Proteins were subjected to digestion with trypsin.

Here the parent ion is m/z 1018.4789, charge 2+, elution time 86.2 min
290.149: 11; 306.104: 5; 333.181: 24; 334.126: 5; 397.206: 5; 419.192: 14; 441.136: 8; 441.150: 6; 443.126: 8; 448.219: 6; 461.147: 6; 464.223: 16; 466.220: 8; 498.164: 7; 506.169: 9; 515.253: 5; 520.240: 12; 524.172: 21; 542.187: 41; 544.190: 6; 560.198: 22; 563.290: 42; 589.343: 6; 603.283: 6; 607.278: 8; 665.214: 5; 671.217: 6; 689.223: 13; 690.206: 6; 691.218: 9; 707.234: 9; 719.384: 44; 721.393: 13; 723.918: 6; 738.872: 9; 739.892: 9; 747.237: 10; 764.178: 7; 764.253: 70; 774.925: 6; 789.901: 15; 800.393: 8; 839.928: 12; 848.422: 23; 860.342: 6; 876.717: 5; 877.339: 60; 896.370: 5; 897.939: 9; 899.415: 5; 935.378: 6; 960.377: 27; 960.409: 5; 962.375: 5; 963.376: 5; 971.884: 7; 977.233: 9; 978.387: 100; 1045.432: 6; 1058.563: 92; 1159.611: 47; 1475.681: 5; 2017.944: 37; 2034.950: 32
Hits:
1) C(pyrocam)VDTTM(ox)GLTPLEGVVMGTR (0.70)
Observed mass: 2034.943 Da
Marked peaks:
mz,ion
333.181,y3+ +GTR
464.223,y4+ +M
563.290,y5+ +V
719.384,y7+ +GV
848.422,y8+ +E
1058.563,y10+ +PL
1159.611,y11+ +T
738.872,y14++ +M(ox)GL
839.928,y16++ +TT
560.198,b5+
707.234,b6+ +M(ox)
764.253,b7+ +G
877.339,b8+ +L
978.387,b9+ +T
441.150,b4-H2O+
542.187,b5-H2O+
689.223,b6-H2O+
960.377,b9-H2O+
397.206,PLEG internal
419.192,TM(ox)GL internal